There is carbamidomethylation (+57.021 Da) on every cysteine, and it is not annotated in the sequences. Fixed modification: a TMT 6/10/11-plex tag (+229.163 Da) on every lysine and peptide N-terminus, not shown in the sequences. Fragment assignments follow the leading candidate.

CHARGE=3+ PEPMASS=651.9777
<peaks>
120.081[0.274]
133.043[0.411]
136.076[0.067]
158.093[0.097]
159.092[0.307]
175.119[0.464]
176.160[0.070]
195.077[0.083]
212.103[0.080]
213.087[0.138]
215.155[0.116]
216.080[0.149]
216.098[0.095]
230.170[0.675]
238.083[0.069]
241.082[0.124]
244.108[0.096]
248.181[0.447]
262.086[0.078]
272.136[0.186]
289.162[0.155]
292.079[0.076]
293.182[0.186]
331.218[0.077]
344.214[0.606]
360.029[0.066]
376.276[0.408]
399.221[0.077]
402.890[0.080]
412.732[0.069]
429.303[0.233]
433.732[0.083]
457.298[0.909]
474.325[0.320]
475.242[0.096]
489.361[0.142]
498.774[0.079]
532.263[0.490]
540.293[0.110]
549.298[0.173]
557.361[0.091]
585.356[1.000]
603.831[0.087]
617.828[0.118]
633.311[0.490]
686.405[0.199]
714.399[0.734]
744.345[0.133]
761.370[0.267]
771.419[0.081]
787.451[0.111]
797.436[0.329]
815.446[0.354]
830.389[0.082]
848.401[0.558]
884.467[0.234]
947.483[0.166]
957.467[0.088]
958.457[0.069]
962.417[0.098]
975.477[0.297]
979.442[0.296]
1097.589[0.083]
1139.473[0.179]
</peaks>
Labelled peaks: 175.12 [y(1) +R]; 289.16 [y(2) +N]; 475.24 [y(3) +W]; 532.26 [y(4) +G]; 633.31 [y(5) +T]; 761.37 [y(6) +Q]; 848.40 [y(7) +S]; 979.44 [y(8) +M]; 1139.47 [y(9) +C]; 344.21 [b(1) +N]; 457.30 [b(2) +I]; 585.36 [b(3) +Q]; 714.40 [b(4) +E]; 815.45 [b(5) +T]; 975.48 [b(6) +C]; 158.09 [y(1)-17]; 272.14 [y(2)-17]; 744.35 [y(6)-17]; 830.39 [y(7)-18]; 962.42 [y(8)-17]; 797.44 [b(5)-18]; 957.47 [b(6)-18]; 958.46 [b(6)-17]; 429.30 [a(2)]; 557.36 [a(3)]; 686.41 [a(4)]; 787.45 [a(5)]; 947.48 [a(6)]; 216.10 [internal SQ]; 244.11 [internal GW]; 262.09 [internal TC]; 292.08 [internal CM]; 133.04 [imm(C(cam))]; 159.09 [imm(W)]; 230.17 [whole tag]
Best match: NIQETCMSQTGWNR
Confidence: confident
Mods: only the fixed ones | Elemental formula: C77[13C]4H129N24[15N]O27S2 | Calculated mass: 1952.9036 Da | Precursor mass error: +3.9 ppm | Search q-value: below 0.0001 | Protein's organism: Mus musculus | Neutral mass: 1952.911 Da

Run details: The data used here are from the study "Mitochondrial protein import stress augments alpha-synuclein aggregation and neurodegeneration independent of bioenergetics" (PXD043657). Species sampled: Mus musculus. Experimental condition: material: spinal cord, Triton X-100 insoluble fraction; extract: 0.5% Triton X-100 insoluble fraction. Digestion of the proteins employed trypsin. Mass spectrometer: Orbitrap Fusion Lumos.